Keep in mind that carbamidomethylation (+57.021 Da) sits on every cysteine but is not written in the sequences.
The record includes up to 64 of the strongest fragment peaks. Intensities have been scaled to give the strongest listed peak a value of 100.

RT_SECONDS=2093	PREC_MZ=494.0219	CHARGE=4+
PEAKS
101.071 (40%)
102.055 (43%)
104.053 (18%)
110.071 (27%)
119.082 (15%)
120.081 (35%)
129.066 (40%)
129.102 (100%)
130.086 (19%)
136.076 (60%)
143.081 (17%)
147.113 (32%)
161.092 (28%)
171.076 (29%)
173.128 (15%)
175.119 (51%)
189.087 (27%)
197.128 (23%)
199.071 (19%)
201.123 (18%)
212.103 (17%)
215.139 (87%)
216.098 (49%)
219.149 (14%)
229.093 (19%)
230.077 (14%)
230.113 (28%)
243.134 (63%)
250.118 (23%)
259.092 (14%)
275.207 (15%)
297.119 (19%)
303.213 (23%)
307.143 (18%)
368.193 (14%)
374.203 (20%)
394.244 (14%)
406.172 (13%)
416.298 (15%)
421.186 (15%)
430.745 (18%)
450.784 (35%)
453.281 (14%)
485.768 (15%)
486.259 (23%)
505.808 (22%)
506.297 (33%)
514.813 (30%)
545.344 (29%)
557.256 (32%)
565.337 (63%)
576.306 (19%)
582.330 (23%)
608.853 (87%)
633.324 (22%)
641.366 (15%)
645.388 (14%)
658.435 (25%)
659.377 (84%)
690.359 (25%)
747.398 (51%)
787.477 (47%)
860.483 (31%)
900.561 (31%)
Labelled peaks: 175.119 [y1 +R]; 303.213 [y2 +K]; 658.435 [y5 +LNK]; 787.477 [y6 +E]; 394.244 [y6^2]; 900.561 [y7 +I]; 450.784 [y7^2]; 514.813 [y8^2 +Q]; 565.337 [y9^2 +T]; 608.853 [y10^2 +S]; 659.377 [y11^2 +T]; 243.134 [b2 +LE]; 557.256 [b6]; 505.808 [y8-H2O^2]; 506.297 [y8-NH3^2]; 215.139 [a2]; 101.071 [immonium Q]; 102.055 [immonium E]
Call: LEEAGGVTSTQIELNKKR
Estimated confidence: secure
Other possibilities: -
Explained intensity: 42%
Cleavages seen: 11 of 17
Measured neutral mass: 1972.058 Da

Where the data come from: Species sampled: Homo sapiens. Sample conditions: method: strong cation exchange fractionation; extract: strong cation exchange peptide fraction; fraction: SCX fraction 5. For digestion, trypsin was used. For these spectra the fragmentation method was HCD.